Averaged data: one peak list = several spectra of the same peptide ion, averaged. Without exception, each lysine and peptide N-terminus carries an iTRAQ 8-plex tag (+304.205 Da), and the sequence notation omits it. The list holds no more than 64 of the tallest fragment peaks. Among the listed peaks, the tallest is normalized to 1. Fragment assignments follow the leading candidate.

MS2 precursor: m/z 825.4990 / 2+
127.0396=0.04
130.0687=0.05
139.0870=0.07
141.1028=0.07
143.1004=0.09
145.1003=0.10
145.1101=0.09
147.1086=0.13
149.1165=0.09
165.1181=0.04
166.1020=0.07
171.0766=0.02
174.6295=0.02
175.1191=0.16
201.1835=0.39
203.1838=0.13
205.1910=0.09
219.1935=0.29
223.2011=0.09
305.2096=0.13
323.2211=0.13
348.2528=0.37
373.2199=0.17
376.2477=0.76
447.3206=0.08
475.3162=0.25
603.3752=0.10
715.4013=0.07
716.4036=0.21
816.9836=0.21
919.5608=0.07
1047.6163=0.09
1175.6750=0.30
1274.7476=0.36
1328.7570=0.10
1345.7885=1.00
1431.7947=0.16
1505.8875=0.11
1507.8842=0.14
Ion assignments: 175.1191 [y1]; 305.2096 [intact tag]; 348.2528 [a1]; 373.2199 [y3]; 376.2477 [b1]; 447.3206 [a2]; 475.3162 [b2]; 603.3752 [b3]; 816.9836 [precursor-NH3++]; 919.5608 [y5]; 1047.6163 [y6]; 1175.6750 [y7]; 1274.7476 [y8]
Plausible peptides: {"AVQQNKPTR": "99%"}
Modified residues: only the fixed ones
Formula: C57[13C]14H124N22[15N]2O20
Theoretical neutral mass: 1648.9834 Da
Matched intensity: 44%
Protein: Large ribosomal subunit protein bL32 (rpmF, P0A7N4)
Location: 2-10
Order not fixed by the main ion series: N5-K6, P7-T8

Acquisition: The sample was sourced from Escherichia coli. The experiment used HCD for fragmentation.